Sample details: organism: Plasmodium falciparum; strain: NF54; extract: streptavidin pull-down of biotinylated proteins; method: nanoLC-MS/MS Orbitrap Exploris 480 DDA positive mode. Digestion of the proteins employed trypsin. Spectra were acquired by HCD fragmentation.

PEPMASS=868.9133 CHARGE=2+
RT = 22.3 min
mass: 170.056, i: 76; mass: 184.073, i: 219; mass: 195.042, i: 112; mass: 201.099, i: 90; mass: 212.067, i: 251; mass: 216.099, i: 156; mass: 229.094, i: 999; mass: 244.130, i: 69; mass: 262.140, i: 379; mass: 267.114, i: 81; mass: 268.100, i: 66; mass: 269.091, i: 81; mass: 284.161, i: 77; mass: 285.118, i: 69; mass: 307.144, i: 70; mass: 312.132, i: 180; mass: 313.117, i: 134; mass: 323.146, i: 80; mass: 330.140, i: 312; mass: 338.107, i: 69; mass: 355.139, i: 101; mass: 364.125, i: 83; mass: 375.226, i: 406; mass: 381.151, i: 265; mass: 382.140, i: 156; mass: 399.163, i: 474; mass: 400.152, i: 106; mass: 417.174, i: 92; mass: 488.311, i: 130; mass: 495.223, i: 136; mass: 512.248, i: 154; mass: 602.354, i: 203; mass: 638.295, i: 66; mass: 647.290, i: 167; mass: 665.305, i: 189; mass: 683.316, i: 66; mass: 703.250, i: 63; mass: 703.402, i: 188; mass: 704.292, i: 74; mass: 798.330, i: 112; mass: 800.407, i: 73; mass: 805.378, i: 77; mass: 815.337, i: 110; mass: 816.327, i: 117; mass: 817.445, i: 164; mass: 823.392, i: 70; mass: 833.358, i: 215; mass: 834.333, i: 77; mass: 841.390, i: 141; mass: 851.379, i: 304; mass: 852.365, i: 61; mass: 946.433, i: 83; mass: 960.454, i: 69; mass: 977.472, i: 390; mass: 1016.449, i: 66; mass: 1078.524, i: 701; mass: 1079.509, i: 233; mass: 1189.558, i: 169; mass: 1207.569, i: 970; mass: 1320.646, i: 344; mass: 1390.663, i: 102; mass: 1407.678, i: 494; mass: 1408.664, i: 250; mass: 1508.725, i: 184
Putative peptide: NNTSIETC(+57.02)NTNIIDK
ID confidence: 99%
Also possible: n/a
Mods: carbamidomethylation on C8
Formula: C69H117N21O29S
Mass error: +4.2 ppm
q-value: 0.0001
Observed mass: 1735.812 Da
Residues the ladder does not order: D14-K15
Peak annotations: 201.099 (a2), 212.067 (b2-NH3), 216.099 (int. NT), 229.094 (b2), 244.130 (y2-H2O), 262.140 (y2), 312.132 (b3-H2O), 313.117 (b3-NH3), 330.140 (b3), 375.226 (y3), 399.163 (b4-H2O), 400.152 (b4-NH3), 417.174 (b4), 488.311 (y4), 512.248 (b5-H2O), 602.354 (y5), 703.402 (y6), 800.407 (y7-NH3), 817.445 (y7), 960.454 (y8-NH3), 977.472 (y8), 1078.524 (y9), 1189.558 (y10-H2O), 1207.569 (y10), 1320.646 (y11), 1390.663 (y12-NH3), 1407.678 (y12), 1508.725 (y13)